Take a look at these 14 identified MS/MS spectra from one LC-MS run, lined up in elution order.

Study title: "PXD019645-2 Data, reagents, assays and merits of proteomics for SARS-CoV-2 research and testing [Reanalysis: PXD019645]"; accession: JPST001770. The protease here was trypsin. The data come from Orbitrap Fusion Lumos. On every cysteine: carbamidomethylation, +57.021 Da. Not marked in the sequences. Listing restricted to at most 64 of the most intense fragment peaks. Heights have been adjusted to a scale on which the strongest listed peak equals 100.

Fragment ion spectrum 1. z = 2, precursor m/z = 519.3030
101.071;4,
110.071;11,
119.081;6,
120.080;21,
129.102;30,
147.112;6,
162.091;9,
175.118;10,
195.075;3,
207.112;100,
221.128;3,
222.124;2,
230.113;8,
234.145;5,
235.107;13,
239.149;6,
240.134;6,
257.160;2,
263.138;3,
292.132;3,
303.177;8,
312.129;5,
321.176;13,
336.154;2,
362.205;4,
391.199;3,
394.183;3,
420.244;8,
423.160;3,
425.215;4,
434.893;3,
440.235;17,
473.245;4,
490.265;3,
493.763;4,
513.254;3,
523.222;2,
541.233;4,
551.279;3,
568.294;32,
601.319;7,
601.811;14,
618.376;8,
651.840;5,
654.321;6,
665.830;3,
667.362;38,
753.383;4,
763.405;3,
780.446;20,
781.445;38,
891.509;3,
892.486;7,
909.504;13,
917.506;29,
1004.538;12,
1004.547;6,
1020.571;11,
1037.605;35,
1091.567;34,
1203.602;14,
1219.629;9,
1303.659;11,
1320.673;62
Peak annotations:
| m/z | ion |
|---|---|
| 101.071 | imm. Q |
| 129.102 | y1-H2O |
| 147.112 | y1 |
| 234.145 | y2 |
| 239.149 | b2-H2O |
| 240.134 | b2-NH3 |
| 257.160 | b2 |
| 321.176 | y3 |
| 420.244 | y4 |
| 618.376 | y6 |
| 781.445 | y7 |
| 892.486 | y8-NH3 |
| 909.504 | y8 |
What it could be:
1) KQYVVVSSK, 0.90
Modifications: none
Molecular formula: C47H80N12O14

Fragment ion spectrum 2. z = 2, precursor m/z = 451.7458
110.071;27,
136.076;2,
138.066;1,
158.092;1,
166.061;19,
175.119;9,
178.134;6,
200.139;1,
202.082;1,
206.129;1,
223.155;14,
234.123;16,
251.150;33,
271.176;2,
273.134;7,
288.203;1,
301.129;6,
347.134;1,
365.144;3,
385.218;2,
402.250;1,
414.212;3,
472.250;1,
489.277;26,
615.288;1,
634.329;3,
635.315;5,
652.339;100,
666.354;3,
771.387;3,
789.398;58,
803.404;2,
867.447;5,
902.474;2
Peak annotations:
| m/z | ion |
|---|---|
| 110.071 | imm. H |
| 136.076 | imm. Y |
| 158.092 | y1-NH3 |
| 175.119 | y1 |
| 202.082 | internal SN |
| 223.155 | a2 |
| 251.150 | b2 |
| 271.176 | y2-NH3 |
| 273.134 | internal HY-CO |
| 288.203 | y2 |
| 301.129 | internal HY |
| 347.134 | internal YSN-H2O |
| 365.144 | internal YSN |
| 385.218 | y3-NH3 |
| 414.212 | b3 |
| 472.250 | y4-NH3 |
| 489.277 | y4 |
| 615.288 | b5 |
| 634.329 | y5-H2O |
| 635.315 | y5-NH3 |
| 652.339 | y5 |
| 771.387 | y6-H2O |
| 789.398 | y6 |
What it could be:
1) LHYSNIR, 0.99
Modifications: none
Molecular formula: C40H63N13O11

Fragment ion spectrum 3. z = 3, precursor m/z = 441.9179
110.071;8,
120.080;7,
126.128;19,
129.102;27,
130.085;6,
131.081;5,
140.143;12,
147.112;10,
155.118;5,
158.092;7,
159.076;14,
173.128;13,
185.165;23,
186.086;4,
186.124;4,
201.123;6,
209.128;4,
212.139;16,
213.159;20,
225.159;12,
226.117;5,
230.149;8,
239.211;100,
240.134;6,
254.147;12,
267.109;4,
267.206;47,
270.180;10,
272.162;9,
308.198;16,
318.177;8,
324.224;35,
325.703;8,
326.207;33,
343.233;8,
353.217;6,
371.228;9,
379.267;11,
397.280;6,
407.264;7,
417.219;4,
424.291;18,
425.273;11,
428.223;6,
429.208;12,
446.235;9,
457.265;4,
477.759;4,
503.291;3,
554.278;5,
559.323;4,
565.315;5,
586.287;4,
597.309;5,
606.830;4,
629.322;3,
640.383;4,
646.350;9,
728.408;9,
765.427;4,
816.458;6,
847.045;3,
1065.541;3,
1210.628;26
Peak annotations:
| m/z | ion |
|---|---|
| 110.071 | imm. H |
| 129.102 | y1-H2O |
| 130.085 | y1-NH3 |
| 131.081 | y2^2+ |
| 147.112 | y1 |
| 225.159 | b2-NH3 |
| 318.177 | y3 |
| 343.233 | a3 |
| 353.217 | b3-H2O |
| 371.228 | b3 |
| 428.223 | y4-H2O |
| 429.208 | y4-NH3 |
| 446.235 | y4 |
| 559.323 | y5 |
| 565.315 | b5 |
| 597.309 | y11-NH3^2+ |
| 629.322 | y6-NH3 |
| 646.350 | y6 |
| 765.427 | b7 |
| 816.458 | y8 |
| 1065.541 | y10-NH3 |
What it could be:
1) LKEHGLSIQGNK, 0.99
Modifications: none
Molecular formula: C57H98N18O18

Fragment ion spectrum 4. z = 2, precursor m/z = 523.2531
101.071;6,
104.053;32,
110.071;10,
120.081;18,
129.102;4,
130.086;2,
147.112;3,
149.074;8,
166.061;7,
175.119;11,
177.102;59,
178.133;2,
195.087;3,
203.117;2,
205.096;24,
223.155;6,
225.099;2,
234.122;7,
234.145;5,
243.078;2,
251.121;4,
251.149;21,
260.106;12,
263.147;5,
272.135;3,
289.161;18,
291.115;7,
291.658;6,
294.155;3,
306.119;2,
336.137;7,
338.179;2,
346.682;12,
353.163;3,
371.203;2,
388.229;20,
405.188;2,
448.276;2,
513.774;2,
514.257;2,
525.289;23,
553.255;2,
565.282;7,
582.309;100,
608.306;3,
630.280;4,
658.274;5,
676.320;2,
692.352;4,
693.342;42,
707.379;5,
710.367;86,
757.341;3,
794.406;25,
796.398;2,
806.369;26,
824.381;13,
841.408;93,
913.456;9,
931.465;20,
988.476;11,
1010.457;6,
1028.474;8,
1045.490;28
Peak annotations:
| m/z | ion |
|---|---|
| 101.071 | imm. Q |
| 104.053 | imm. M |
| 110.071 | imm. H |
| 120.081 | imm. F |
| 175.119 | y1 |
| 177.102 | a2 |
| 195.087 | internal GH |
| 205.096 | b2 |
| 260.106 | internal MQ |
| 263.147 | y4^2+ |
| 272.135 | y2-NH3 |
| 289.161 | y2 |
| 291.658 | y5^2+ |
| 294.155 | internal GHV |
| 336.137 | b3 |
| 371.203 | y3-NH3 |
| 388.229 | y3 |
| 525.289 | y4 |
| 565.282 | y5-NH3 |
| 582.309 | y5 |
| 630.280 | a6 |
| 658.274 | b6 |
| 693.342 | y6-NH3 |
| 710.367 | y6 |
| 757.341 | b7 |
| 824.381 | y7-NH3 |
| 841.408 | y7 |
| 988.476 | y8 |
What it could be:
1) GFMQGHVNR, 0.99
Modifications: none
Molecular formula: C44H68N16O12S

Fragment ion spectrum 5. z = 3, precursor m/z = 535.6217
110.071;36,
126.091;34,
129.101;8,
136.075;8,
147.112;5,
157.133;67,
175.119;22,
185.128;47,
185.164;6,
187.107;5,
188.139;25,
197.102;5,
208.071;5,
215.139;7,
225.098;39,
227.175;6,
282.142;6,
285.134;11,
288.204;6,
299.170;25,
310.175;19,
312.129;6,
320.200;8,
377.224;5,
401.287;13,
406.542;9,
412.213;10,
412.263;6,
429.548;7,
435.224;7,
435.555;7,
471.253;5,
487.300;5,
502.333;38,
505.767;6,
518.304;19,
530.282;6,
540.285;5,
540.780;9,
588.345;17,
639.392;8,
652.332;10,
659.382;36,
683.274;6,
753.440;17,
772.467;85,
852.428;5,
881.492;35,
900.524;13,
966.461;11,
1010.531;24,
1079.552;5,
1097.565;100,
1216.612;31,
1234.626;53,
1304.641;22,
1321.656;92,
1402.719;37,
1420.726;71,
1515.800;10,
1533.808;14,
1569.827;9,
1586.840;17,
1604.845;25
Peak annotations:
| m/z | ion |
|---|---|
| 110.071 | imm. H |
| 157.133 | a2 |
| 175.119 | y1 |
| 185.128 | b2 |
| 187.107 | internal VS |
| 197.102 | internal SH-CO |
| 215.139 | internal TL |
| 225.098 | internal SH |
| 227.175 | internal LL |
| 288.204 | y2 |
| 312.129 | internal SHS |
| 320.200 | y5^2+ |
| 377.224 | y6^2+ |
| 401.287 | y3 |
| 502.333 | y4 |
| 505.767 | y9^2+ |
| 540.285 | y10-H2O^2+ |
| 639.392 | y5 |
| 652.332 | y12-H2O^2+ |
| 753.440 | y6 |
| 881.492 | y8 |
| 966.461 | b10 |
| 1010.531 | y9 |
| 1079.552 | y10-H2O |
| 1097.565 | y10 |
| 1216.612 | y11-H2O |
| 1234.626 | y11 |
| 1304.641 | y12-NH3 |
| 1321.656 | y12 |
| 1402.719 | y13-H2O |
| 1420.726 | y13 |
| 1515.800 | y14-H2O |
| 1533.808 | y14 |
| 1604.845 | prec |
What it could be:
1) ALVSHSEGANHTLLR, 0.99
Modifications: none
Molecular formula: C68H113N23O22

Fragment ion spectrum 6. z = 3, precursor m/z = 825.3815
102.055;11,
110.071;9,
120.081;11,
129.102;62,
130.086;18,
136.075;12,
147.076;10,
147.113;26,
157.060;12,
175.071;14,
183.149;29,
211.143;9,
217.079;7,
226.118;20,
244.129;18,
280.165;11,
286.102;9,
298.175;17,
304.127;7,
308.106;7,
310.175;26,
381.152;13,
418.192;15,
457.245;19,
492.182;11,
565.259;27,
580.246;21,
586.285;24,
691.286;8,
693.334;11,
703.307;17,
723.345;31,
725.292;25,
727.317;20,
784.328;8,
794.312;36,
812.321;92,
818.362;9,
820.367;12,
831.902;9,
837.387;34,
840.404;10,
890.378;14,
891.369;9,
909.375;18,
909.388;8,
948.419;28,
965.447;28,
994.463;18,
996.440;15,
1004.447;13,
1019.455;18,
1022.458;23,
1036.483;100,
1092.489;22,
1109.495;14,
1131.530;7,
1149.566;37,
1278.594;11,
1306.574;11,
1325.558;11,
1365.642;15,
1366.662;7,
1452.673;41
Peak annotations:
| m/z | ion |
|---|---|
| 102.055 | imm. E |
| 110.071 | imm. H |
| 120.081 | imm. F |
| 129.102 | y1-H2O |
| 130.086 | y1-NH3 |
| 136.075 | imm. Y |
| 147.076 | a2 |
| 147.113 | y1 |
| 157.060 | b2-H2O |
| 175.071 | b2 |
| 183.149 | internal PI-CO |
| 211.143 | internal PI |
| 244.129 | internal DK |
| 280.165 | internal SPI-H2O |
| 298.175 | internal SPI |
| 308.106 | internal FC |
| 310.175 | y2 |
| 381.152 | internal NHE |
| 418.192 | b4 |
| 457.245 | y3 |
| 565.259 | b5 |
| 586.285 | y4 |
| 723.345 | y5 |
| 725.292 | b6 |
| 784.328 | a7 |
| 794.312 | b7-H2O |
| 812.321 | b7 |
| 820.367 | y6-NH3 |
| 831.902 | y14^2+ |
| 837.387 | y6 |
| 891.369 | b8-H2O |
| 909.375 | b8 |
| 948.419 | y7-NH3 |
| 965.447 | y7 |
| 994.463 | a9 |
| 1004.447 | b9-H2O |
| 1019.455 | y8-NH3 |
| 1022.458 | b9 |
| 1036.483 | y8 |
| 1109.495 | b10 |
| 1149.566 | y9 |
| 1325.558 | b12 |
| 1365.642 | y11 |
| 1452.673 | y12 |
What it could be:
1) SSDKFCSPISSELAQNHEFYK, 0.99
Modifications: only the fixed ones
Molecular formula: C108H160N28O37S

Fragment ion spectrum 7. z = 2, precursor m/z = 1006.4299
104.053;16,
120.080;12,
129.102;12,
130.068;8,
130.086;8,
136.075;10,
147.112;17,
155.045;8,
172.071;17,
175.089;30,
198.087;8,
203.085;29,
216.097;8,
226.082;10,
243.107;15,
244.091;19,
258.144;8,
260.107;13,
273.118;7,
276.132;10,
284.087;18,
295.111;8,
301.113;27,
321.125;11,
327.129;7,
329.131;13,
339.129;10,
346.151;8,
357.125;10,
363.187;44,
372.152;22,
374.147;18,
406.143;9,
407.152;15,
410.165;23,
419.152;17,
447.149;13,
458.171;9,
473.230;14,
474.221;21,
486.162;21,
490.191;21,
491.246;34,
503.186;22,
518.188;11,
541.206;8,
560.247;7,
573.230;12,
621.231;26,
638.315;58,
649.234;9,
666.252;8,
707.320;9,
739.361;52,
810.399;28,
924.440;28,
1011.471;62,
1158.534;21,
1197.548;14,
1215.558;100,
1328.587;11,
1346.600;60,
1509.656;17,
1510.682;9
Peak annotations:
| m/z | ion |
|---|---|
| 104.053 | imm. M |
| 120.080 | imm. F |
| 129.102 | y1-H2O |
| 130.086 | y1-NH3 |
| 136.075 | imm. Y |
| 147.112 | y1 |
| 172.071 | internal GN |
| 175.089 | a2 |
| 198.087 | internal QS-H2O |
| 203.085 | b2 |
| 216.097 | internal QS |
| 226.082 | internal NE-H2O |
| 243.107 | internal AGN |
| 244.091 | internal NE |
| 258.144 | y2-H2O |
| 260.107 | b3 |
| 273.118 | internal SNA |
| 276.132 | internal FQ |
| 295.111 | internal YM |
| 301.113 | internal GNE |
| 346.151 | a4 |
| 357.125 | b4-NH3 |
| 363.187 | y3 |
| 372.152 | internal AGNE |
| 374.147 | b4 |
| 407.152 | internal NEY |
| 473.230 | y4-H2O |
| 474.221 | y4-NH3 |
| 486.162 | b5-NH3 |
| 491.246 | y4 |
| 503.186 | b5 |
| 638.315 | y5 |
| 649.234 | b6-NH3 |
| 666.252 | b6 |
| 739.361 | y6 |
| 810.399 | y7 |
| 924.440 | y8 |
| 1011.471 | y9 |
| 1158.534 | y10 |
| 1197.548 | y11-H2O |
| 1215.558 | y11 |
| 1328.587 | y12-H2O |
| 1346.600 | y12 |
| 1509.656 | y13 |
What it could be:
1) MAGNEYMGFSNATFQSEK, 0.99
Modifications: none
Molecular formula: C86H126N22O30S2

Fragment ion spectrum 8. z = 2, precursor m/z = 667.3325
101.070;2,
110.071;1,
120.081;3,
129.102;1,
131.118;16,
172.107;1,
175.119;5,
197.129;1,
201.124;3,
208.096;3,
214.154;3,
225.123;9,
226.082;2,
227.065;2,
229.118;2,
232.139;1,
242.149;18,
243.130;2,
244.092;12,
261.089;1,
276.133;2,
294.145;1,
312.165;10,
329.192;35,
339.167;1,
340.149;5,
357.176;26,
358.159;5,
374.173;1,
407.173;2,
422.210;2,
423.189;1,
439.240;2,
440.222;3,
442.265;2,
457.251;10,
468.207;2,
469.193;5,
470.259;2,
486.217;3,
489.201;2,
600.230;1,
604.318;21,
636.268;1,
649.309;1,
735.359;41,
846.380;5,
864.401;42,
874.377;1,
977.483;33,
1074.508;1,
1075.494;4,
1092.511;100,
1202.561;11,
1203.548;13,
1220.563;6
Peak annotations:
| m/z | ion |
|---|---|
| 101.070 | imm. Q |
| 120.081 | imm. F |
| 175.119 | y1 |
| 201.124 | internal DL-CO |
| 214.154 | a2 |
| 225.123 | b2-NH3 |
| 229.118 | internal DL |
| 232.139 | y2 |
| 242.149 | b2 |
| 244.092 | internal QD |
| 261.089 | internal EM |
| 276.133 | internal FQ |
| 312.165 | y3-NH3 |
| 329.192 | y3 |
| 339.167 | b3-H2O |
| 340.149 | b3-NH3 |
| 357.176 | b3 |
| 358.159 | internal DLE |
| 374.173 | internal LEM |
| 407.173 | internal MFQ |
| 439.240 | y4-H2O |
| 440.222 | y4-NH3 |
| 442.265 | a4 |
| 457.251 | y4 |
| 470.259 | b4 |
| 486.217 | internal QDLE |
| 489.201 | internal DLEM |
| 604.318 | y5 |
| 735.359 | y6 |
| 864.401 | y7 |
| 977.483 | y8 |
| 1074.508 | y9-H2O |
| 1075.494 | y9-NH3 |
| 1092.511 | y9 |
| 1202.561 | y10-H2O |
| 1203.548 | y10-NH3 |
| 1220.563 | y10 |
What it could be:
1) IQDLEMFQPGR, 0.99
Modifications: none
Molecular formula: C58H92N16O18S

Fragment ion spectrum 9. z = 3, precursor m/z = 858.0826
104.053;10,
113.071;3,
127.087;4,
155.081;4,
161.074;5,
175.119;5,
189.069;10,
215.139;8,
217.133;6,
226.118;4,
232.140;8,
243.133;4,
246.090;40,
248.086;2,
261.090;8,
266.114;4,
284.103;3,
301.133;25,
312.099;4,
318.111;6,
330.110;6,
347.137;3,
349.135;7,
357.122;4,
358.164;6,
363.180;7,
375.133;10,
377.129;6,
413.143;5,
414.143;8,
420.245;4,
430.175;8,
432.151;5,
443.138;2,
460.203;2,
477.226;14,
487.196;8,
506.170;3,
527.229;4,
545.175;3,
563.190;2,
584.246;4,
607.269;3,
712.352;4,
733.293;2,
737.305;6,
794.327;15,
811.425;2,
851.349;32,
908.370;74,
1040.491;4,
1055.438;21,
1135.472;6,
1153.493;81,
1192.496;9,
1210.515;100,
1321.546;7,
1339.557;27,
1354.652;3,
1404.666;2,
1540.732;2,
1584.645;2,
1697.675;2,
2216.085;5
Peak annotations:
| m/z | ion |
|---|---|
| 215.139 | a2 |
| 243.133 | b2 |
| 358.164 | b3 |
| 420.245 | y4 |
| 712.352 | y6 |
| 811.425 | y7 |
| 1040.491 | y9 |
| 1354.652 | y12 |
| 1540.732 | y13 |
What it could be:
1) IEDPQIQAHWSNINDVYESSVK, 0.90
Modifications: none
Molecular formula: C113H170N30O39

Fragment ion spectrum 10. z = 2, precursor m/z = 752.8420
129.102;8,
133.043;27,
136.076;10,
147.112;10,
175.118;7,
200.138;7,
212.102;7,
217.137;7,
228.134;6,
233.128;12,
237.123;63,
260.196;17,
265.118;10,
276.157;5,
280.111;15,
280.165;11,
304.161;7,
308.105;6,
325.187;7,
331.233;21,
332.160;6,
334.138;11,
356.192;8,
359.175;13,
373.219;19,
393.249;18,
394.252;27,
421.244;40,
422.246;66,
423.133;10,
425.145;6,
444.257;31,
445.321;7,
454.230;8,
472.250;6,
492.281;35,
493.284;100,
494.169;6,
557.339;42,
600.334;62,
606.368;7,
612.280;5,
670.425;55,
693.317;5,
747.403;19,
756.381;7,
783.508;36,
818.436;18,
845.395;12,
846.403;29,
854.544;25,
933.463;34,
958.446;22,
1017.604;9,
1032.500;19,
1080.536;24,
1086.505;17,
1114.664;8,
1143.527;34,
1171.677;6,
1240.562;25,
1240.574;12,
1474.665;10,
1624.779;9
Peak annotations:
| m/z | ion |
|---|---|
| 129.102 | y1-H2O |
| 133.043 | imm. C(cam) |
| 136.076 | imm. Y |
| 147.112 | y1 |
| 237.123 | a2 |
| 265.118 | b2 |
| 276.157 | y2 |
| 325.187 | internal PNI |
| 334.138 | internal FDA |
| 423.133 | internal CFD |
| 425.145 | b3 |
| 454.230 | internal PNIE |
| 494.169 | internal CFDA |
| 600.334 | y5 |
| 612.280 | y10-NH3^2+ |
| 693.317 | y11-H2O^2+ |
| 747.403 | y6 |
| 818.436 | y7 |
| 933.463 | y8 |
| 1080.536 | y9 |
| 1240.562 | y10 |
What it could be:
1) TYCFDAFPNIEK, 0.99
Modifications: only the fixed ones
Molecular formula: C69H97N15O21S

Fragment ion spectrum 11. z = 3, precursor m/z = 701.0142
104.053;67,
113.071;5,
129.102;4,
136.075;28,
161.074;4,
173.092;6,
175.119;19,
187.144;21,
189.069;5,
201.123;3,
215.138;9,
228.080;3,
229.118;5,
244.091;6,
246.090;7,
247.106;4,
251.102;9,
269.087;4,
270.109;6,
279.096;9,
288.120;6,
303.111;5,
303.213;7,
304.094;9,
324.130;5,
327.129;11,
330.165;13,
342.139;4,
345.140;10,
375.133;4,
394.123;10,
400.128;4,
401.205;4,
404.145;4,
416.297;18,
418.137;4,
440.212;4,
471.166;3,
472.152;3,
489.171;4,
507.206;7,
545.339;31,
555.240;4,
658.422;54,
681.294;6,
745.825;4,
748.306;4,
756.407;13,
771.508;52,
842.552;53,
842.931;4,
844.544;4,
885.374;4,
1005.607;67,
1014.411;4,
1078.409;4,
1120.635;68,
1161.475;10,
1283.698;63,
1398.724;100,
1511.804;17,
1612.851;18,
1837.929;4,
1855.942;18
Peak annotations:
| m/z | ion |
|---|---|
| 104.053 | imm. M |
| 136.075 | imm. Y |
| 161.074 | internal GM-CO |
| 173.092 | internal AT |
| 175.119 | y1 |
| 187.144 | internal TL-CO |
| 189.069 | internal GM |
| 201.123 | internal LD-CO |
| 215.138 | internal TL |
| 228.080 | b3-H2O |
| 229.118 | internal LD |
| 244.091 | internal GDA |
| 246.090 | b3 |
| 251.102 | internal DY-CO |
| 270.109 | internal DAT-H2O |
| 279.096 | internal DY |
| 288.120 | internal DAT |
| 303.111 | b4 |
| 303.213 | y2 |
| 304.094 | internal MGD |
| 330.165 | internal TLD |
| 345.140 | internal GDAT |
| 375.133 | internal MGDA |
| 394.123 | internal DYD |
| 400.128 | b5-H2O |
| 401.205 | internal DATL |
| 416.297 | y3 |
| 418.137 | b5 |
| 471.166 | b6-H2O |
| 489.171 | b6 |
| 507.206 | internal LDYD |
| 545.339 | y4 |
| 658.422 | y5 |
| 756.407 | y12^2+ |
| 771.508 | y6 |
| 842.552 | y7 |
| 1005.607 | y8 |
| 1078.409 | b11-H2O |
| 1120.635 | y9 |
| 1283.698 | y10 |
| 1398.724 | y11 |
| 1511.804 | y12 |
| 1612.851 | y13 |
| 1837.929 | y16-H2O |
| 1855.942 | y16 |
What it could be:
1) GGMGDATLDYDYALLELKR, 0.99
Modifications: none
Molecular formula: C92H145N23O31S

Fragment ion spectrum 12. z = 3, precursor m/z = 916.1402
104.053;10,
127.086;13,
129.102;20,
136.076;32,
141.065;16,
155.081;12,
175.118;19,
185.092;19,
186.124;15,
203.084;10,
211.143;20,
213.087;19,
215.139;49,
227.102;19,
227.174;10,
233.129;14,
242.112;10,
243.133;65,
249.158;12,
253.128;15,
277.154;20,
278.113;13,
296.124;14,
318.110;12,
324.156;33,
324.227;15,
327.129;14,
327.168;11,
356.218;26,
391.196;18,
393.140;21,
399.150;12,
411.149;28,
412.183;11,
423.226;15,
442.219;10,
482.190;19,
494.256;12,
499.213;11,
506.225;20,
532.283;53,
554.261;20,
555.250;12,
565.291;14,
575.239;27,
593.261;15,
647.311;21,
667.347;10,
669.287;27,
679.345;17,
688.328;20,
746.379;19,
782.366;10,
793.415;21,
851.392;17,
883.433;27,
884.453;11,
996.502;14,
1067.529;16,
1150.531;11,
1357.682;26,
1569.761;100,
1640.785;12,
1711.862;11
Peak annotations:
| m/z | ion |
|---|---|
| 127.086 | internal GP-CO |
| 136.076 | imm. Y |
| 155.081 | internal GP |
| 175.118 | y1 |
| 185.092 | internal PD-CO |
| 213.087 | internal PD |
| 215.139 | a2 |
| 227.102 | internal PE |
| 227.174 | internal LL |
| 242.112 | internal SGP |
| 243.133 | b2 |
| 249.158 | internal YL-CO |
| 277.154 | internal YL |
| 324.156 | y6^2+ |
| 356.218 | b3 |
| 423.226 | internal PPEV |
| 442.219 | y8^2+ |
| 494.256 | internal PPEVA |
| 532.283 | y5 |
| 647.311 | y6 |
| 679.345 | y12^2+ |
| 746.379 | y7 |
| 883.433 | y8 |
| 1067.529 | y20^2+ |
| 1357.682 | y12 |
| 1569.761 | y14 |
| 1640.785 | y15 |
| 1711.862 | y16 |
What it could be:
1) ELLLSGPPEVAAPDTPYLHVDSAAQR, 0.90
Modifications: none
Molecular formula: C122H192N32O40

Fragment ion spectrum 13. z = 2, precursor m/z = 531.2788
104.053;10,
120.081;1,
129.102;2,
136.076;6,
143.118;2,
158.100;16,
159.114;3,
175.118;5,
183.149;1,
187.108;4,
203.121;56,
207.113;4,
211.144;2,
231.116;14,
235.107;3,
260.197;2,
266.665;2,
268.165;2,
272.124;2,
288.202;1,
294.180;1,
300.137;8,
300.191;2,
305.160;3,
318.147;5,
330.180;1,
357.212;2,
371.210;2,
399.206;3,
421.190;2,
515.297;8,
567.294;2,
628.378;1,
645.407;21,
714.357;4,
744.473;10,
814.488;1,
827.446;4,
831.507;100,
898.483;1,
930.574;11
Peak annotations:
| m/z | ion |
|---|---|
| 120.081 | imm. F |
| 129.102 | y1-H2O |
| 136.076 | imm. Y |
| 207.113 | a2 |
| 235.107 | b2 |
| 294.180 | y2 |
| 330.180 | b3-H2O |
| 567.294 | y4 |
| 714.357 | y5 |
| 827.446 | y6 |
| 898.483 | y7 |
What it could be:
1) YAIFCLFK, 0.90
Modifications: only the fixed ones
Molecular formula: C53H76N10O11S

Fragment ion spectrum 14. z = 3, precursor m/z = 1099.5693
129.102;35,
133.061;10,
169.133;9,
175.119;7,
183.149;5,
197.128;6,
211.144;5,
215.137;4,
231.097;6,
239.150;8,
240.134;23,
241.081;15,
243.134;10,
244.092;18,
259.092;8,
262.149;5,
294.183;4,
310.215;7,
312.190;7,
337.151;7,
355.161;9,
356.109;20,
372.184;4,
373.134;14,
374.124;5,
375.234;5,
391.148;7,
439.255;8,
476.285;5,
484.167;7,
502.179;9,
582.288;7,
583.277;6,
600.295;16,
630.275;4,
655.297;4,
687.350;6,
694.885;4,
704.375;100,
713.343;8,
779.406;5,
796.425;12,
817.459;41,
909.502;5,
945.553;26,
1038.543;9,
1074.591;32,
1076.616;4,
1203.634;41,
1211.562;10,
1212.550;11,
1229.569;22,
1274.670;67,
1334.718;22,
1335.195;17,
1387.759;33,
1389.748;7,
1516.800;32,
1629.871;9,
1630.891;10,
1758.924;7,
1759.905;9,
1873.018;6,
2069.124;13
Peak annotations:
| m/z | ion |
|---|---|
| 169.133 | internal PV-CO |
| 175.119 | y1 |
| 183.149 | internal PL-CO |
| 197.128 | internal PV |
| 211.144 | internal PL |
| 215.137 | internal LT |
| 231.097 | a2 |
| 241.081 | b2-H2O |
| 243.134 | internal LE |
| 244.092 | internal DQ |
| 259.092 | b2 |
| 262.149 | y2 |
| 294.183 | internal PLT-H2O |
| 310.215 | internal PVL |
| 312.190 | internal PLT |
| 355.161 | b6-H2O^2+ |
| 356.109 | b3-H2O |
| 372.184 | internal DQK |
| 373.134 | internal EDQ |
| 374.124 | b3 |
| 375.234 | y3 |
| 439.255 | internal PVLE |
| 476.285 | y4 |
| 484.167 | b4-H2O |
| 502.179 | b4 |
| 600.295 | internal PLTSSN |
| 630.275 | b5 |
| 655.297 | b12-NH3^2+ |
| 687.350 | y6-NH3 |
| 704.375 | y6 |
| 713.343 | b13^2+ |
| 817.459 | y7 |
| 945.553 | y8 |
| 1038.543 | b19-H2O^2+ |
| 1074.591 | y9 |
| 1203.634 | y10 |
| 1211.562 | b11-H2O |
| 1212.550 | b11-NH3 |
| 1229.569 | b11 |
| 1274.670 | y11 |
| 1387.759 | y12 |
| 1389.748 | y25-NH3^2+ |
| 1516.800 | y13 |
| 1629.871 | y14 |
| 1758.924 | y15 |
What it could be:
1) EEDQKPLTSSNPVLELELAEEKLPMTLSR, 0.99
Modifications: none
Molecular formula: C142H238N36O51S